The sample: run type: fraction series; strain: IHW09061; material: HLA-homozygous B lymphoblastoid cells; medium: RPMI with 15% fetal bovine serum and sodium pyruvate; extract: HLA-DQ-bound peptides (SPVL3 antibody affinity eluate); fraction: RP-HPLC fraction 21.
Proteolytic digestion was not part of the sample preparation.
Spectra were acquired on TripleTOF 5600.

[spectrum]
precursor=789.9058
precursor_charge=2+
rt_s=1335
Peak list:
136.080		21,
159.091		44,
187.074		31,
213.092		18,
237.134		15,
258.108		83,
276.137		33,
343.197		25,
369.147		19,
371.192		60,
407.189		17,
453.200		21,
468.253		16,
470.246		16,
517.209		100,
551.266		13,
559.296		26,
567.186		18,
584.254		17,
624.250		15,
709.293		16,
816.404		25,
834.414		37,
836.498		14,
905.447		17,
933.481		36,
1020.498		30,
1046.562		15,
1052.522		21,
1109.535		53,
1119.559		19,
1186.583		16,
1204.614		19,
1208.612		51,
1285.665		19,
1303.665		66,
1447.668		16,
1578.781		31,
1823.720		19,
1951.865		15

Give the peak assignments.
mz,ion
276.137,y2
559.296,y5
1052.522,y9
1109.535,y10
1208.612,y11
187.074,b2
258.108,b3
371.192,b4
933.481,b9
1020.498,b10
1204.614,b12
1303.665,b13
1186.583,b12-H2O
1285.665,b13-H2O
343.197,a4
1578.781,p
470.246,int PSVW
136.080,imm. Y
159.091,imm. W

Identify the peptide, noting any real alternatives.
DAAIVGYKDSPSVWA 0.99

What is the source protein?
Profilin-1 (PFN1, P07737), residues 19 to 33.

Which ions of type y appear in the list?
y2, y5, y9, y10 and y11.

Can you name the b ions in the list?
b2, b3, b4, b9, b10, b12 and b13.

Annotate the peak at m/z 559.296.
The peak at m/z 559.296 is y5: the last 5 residues (PSVWA), charge 1+.